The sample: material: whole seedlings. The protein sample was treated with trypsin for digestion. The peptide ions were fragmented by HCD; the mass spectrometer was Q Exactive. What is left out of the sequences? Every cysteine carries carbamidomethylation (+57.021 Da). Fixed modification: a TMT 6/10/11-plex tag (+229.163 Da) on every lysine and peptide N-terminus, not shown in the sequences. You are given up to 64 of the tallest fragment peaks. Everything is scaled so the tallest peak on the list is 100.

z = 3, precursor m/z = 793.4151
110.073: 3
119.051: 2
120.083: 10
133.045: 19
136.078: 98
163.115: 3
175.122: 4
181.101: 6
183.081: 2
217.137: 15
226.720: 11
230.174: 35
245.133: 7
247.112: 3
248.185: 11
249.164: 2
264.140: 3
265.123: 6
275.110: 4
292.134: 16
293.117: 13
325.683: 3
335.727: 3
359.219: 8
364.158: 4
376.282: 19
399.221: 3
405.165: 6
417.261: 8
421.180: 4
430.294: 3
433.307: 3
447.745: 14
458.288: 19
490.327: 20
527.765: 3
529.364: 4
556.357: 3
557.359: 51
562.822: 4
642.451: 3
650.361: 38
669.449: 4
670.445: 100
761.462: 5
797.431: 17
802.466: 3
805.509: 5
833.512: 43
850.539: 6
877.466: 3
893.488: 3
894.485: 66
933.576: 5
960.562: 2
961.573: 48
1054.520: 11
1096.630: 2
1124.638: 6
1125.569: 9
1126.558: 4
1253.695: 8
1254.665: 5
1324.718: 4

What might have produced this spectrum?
{"EVVLYQYEACPFCNK": "near certain"}

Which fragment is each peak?
b4 670.45, Imm-Y 136.08, y5 894.49, b3 557.36, b6 961.57, b5 833.51, y3 650.36, cleaved tag 230.17, y2 490.33, Imm-C(cam) 133.05, b2 458.29, y1 376.28, y4 797.43, YQ internal 292.13, PF-28 internal 217.14, y5^2 447.75, YE internal 293.12, y6 1054.52, Imm-F 120.08, b1 359.22, PF internal 245.13, b7 1124.64, CPF internal 405.17, YE-28 internal 265.12, a6 933.58, a5 805.51, a3 529.36, YE-18 internal 275.11, YEA internal 364.16, QYE internal 421.18, b9 1324.72, y4^2 399.22, y6^2 527.77, y5-17 877.47, a4 642.45, YQ-28 internal 264.14, a2 430.29, y3^2 325.68, a7 1096.63